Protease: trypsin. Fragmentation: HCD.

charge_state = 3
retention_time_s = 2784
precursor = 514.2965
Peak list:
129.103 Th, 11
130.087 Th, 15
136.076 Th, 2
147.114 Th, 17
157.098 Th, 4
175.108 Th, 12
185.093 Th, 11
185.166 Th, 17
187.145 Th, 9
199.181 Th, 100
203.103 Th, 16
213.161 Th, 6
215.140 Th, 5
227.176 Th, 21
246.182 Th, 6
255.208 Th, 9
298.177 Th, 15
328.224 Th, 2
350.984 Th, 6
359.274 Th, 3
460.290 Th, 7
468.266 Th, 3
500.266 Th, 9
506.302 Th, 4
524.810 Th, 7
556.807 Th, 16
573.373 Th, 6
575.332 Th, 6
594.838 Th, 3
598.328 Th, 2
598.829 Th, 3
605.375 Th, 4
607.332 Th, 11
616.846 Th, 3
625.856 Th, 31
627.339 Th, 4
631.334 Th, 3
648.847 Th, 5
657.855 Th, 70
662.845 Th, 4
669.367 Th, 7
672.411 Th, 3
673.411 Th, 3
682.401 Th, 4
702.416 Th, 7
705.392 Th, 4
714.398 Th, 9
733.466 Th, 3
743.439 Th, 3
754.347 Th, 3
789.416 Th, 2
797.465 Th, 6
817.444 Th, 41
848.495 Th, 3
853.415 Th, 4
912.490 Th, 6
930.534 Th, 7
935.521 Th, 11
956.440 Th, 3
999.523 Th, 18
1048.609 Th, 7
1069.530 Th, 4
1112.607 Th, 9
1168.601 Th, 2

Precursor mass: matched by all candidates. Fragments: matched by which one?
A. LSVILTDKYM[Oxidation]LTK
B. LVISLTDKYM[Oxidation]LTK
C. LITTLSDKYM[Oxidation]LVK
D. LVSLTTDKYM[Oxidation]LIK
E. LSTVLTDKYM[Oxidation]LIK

Answer: C

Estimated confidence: 99%
Identified fragments:
* 129.103 = y1-H2O
* 130.087 = y1-NH3
* 136.076 = imm(Y)
* 147.114 = y1
* 175.108 = internal TT-CO
* 185.093 = internal TT-H2O
* 185.166 = internal LV-CO
* 187.145 = internal IT-CO
* 199.181 = a2
* 203.103 = internal TT
* 213.161 = internal LV
* 215.140 = internal IT
* 227.176 = b2
* 246.182 = y2
* 328.224 = b3
* 468.266 = y8-CH4SO^2
* 500.266 = y8^2
* 506.302 = y4
* 524.810 = y9-CH4SO^2
* 556.807 = y9^2
* 575.332 = y10-CH4SO^2
* 598.328 = y10-H2O^2
* 598.829 = y10-H2O^2 13C
* 607.332 = y10^2
* 625.856 = y11-CH4SO^2
* 648.847 = y11-H2O^2
* 657.855 = y11^2
* 669.367 = y5
* 682.401 = y12-CH4SO^2
* 705.392 = y12-H2O^2
* 714.398 = y12^2
* 733.466 = y6-CH4SO
* 797.465 = y6
* 848.495 = y7-CH4SO
* 912.490 = y7
* 935.521 = y8-CH4SO
* 999.523 = y8
* 1048.609 = y9-CH4SO
* 1112.607 = y9